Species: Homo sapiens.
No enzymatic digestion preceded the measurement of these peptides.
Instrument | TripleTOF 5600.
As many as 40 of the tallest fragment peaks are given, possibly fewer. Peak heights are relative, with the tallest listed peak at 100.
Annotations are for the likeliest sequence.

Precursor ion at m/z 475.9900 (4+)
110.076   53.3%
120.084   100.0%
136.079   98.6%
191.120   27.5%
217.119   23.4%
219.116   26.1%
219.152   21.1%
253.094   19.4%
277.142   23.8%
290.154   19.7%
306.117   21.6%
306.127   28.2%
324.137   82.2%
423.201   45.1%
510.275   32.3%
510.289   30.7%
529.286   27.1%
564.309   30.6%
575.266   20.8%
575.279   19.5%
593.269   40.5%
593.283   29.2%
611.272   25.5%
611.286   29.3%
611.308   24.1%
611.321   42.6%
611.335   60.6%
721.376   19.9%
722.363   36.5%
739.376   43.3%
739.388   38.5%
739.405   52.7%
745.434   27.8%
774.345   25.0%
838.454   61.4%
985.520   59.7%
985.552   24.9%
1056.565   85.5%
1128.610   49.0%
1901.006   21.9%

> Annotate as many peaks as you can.
mz,ion
1056.565,y9
324.137,b3
838.454,y7
985.520,y8
423.201,b4
611.321,y5
593.269,b6-H2O
739.388,y6
722.363,y6-NH3
510.275,y4
564.309,y10²⁺
191.120,internal AF-CO
219.116,internal AF
611.272,b6
774.345,b7
217.119,y2
306.117,b3-H2O
721.376,y6-H2O
290.154,internal AAF
253.094,internal DH

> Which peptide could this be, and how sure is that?
1) ADHVSTYAAFVQTHRPT (confidence 99%)

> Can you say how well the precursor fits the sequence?
From the calculated m/z, 475.9880, an error of +4.3 ppm follows.